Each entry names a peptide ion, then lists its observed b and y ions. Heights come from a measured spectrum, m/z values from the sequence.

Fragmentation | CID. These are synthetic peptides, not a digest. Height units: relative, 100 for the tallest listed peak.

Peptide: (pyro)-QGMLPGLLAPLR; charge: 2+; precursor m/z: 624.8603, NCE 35
* 288.203 8 <y2>
* 300.101 6 <b3>
* 385.256 67 <y3>
* 413.185 19 <b4>
* 418.771 50 <y8++>
* 456.293 58 <y4>
* 475.313 7 <y9++>
* 510.238 4 <b5>
* 567.260 9 <b6>
* 569.377 40 <y5>
* 680.344 41 <b7>
* 682.461 2 <y6>
* 739.482 3 <y7>
* 793.428 46 <b8>
* 836.535 100 <y8>
* 864.465 32 <b9>
* 1074.602 2 <b11>

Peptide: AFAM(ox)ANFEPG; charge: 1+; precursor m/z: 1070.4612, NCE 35
* 508.222 2 <b5>
* 622.265 3 <b6>
* 634.283 1 <y6>
* 769.334 14 <b7>
* 781.319 1 <y7>
* 852.356 2 <y8>
* 898.376 100 <b8>
* 995.429 4 <b9>

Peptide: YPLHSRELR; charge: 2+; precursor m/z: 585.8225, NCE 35
* 175.119 6 <y1>
* 261.123 4 <b2>
* 288.203 84 <y2>
* 374.207 2 <b3>
* 399.222 17 <y6++>
* 417.246 6 <y3>
* 442.225 4 <b7++>
* 455.764 13 <y7++>
* 498.767 3 <b8++>
* 504.291 12 <y8++>
* 511.266 5 <b4>
* 573.347 3 <y4>
* 660.379 4 <y5>
* 754.399 7 <b6>
* 797.438 8 <y6>
* 883.442 100 <b7>
* 910.522 2 <y7>
* 996.526 19 <b8>

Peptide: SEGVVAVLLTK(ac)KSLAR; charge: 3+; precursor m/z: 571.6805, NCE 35
* 217.082 9 <b2>
* 274.103 3 <b3>
* 373.172 7 <b4>
* 423.264 4 <y7++>
* 446.272 1 <y4>
* 472.240 2 <b5>
* 479.806 3 <y8++>
* 536.348 3 <y9++>
* 585.882 4 <y10++>
* 621.401 16 <y11++>
* 670.935 51 <y12++>
* 720.469 5 <y13++>
* 748.980 100 <y14++>
* 813.501 1 <y15++>
* 868.514 1 <b9>

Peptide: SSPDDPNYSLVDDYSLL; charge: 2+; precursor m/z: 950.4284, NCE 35
* 387.151 2 <b4>
* 495.281 2 <y4>
* 502.178 6 <b5>
* 599.231 2 <b6>
* 713.274 4 <b7>
* 725.335 6 <y6>
* 824.404 12 <y7>
* 876.337 100 <b8>
* 937.488 7 <y8>
* 963.369 2 <b9>
* 1024.520 31 <y9>
* 1076.453 11 <b10>
* 1175.521 23 <b11>
* 1187.583 4 <y10>
* 1290.548 5 <b12>
* 1398.679 8 <y12>
* 1405.575 4 <b13>
* 1513.706 1 <y13>
* 1568.639 9 <b14>
* 1655.671 3 <b15>